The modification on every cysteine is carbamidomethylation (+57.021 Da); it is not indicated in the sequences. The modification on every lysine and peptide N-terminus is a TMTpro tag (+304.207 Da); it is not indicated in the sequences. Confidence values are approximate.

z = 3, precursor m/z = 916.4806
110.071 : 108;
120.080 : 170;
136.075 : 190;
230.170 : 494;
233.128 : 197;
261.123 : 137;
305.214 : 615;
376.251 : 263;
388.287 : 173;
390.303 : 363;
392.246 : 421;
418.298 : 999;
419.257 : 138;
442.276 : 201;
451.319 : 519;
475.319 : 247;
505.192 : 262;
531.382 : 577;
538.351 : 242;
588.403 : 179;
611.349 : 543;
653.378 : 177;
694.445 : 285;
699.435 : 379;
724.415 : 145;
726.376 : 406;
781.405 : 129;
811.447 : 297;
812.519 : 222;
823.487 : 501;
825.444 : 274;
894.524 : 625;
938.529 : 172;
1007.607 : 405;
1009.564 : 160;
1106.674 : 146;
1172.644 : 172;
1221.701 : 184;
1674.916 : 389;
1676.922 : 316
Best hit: SPPLLGSESPYEDFLSADSK
ID confidence: very likely, 90%
Modified residues: only the fixed ones | Formula: C111[13C]14H193N23[15N]4O41 | Cleavages seen: 9 of 19 | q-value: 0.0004 | Precursor neutral mass: 2746.420 Da | Residues whose order the peaks leave open: P2-L4, G6-S9, P10-L15
Marked peaks: 451.319 = y1, 538.351 = y2, 653.378 = y3, 724.415 = y4, 811.447 = y5, 392.246 = b1, 699.435 = b4, 812.519 = b5, 1172.644 = b9, 505.192 = internal PYED, 120.080 = immonium F, 136.075 = immonium Y, 305.214 = whole tag

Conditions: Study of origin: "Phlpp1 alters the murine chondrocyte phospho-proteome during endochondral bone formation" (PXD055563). The sample comes from Mus musculus. Recorded for this sample: material: chondrocytes; extract: total protein (unenriched); fraction: 01. Protease used: trypsin. Mass spectrometer used: Orbitrap Fusion Lumos.